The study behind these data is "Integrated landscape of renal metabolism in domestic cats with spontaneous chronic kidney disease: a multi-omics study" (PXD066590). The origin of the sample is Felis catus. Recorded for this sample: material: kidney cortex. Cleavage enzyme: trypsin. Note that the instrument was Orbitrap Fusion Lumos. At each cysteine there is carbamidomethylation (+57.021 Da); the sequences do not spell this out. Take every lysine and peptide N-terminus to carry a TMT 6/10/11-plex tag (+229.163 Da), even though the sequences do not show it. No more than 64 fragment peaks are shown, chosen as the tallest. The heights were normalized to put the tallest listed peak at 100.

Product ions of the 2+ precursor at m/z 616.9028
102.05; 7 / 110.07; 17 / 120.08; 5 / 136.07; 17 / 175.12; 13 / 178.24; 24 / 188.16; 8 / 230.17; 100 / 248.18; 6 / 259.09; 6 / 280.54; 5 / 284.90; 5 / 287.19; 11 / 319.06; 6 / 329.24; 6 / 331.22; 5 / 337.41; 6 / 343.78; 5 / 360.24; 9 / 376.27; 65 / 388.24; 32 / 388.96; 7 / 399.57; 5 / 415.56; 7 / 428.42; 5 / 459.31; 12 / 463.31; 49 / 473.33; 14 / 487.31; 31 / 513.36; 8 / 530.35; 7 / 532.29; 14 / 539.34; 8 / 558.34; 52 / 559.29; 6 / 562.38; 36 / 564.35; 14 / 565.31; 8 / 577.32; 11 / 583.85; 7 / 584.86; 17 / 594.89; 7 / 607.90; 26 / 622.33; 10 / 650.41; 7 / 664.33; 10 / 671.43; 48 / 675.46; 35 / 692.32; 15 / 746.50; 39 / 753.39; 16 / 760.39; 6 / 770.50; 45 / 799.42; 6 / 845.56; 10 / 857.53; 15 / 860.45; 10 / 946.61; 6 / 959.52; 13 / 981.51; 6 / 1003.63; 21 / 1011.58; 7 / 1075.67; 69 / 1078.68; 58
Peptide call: GTVALVSK
Conf.: secure, 99%
Other candidates: n/a
Chemical formula: C50[13C]8H103N11[15N]2O15
Calculated mass: 1231.7906 Da
Error: +0.4 ppm
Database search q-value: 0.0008
Source protein: GrpE protein homolog (GRPEL1, A0ABI7ZW97)
Residues: 189-196
Neutral mass: 1231.791 Da
Cleavage: one end was not made by the enzyme
Order taken from the database: none
Explained peaks:
- 230.17: intact tag
- 376.27: y1
- 558.34: b4
- 463.31: y2
- 671.43: b5
- 770.50: b6
- 746.50: y5
- 562.38: y3
- 675.46: y4
- 388.24: b2
- 487.31: b3
- 607.90: p-H2O 2+
- 857.53: b7
- 459.31: a3
- 287.19: b1
- 845.56: y6
- 360.24: a2
- 530.35: a4
- 946.61: y7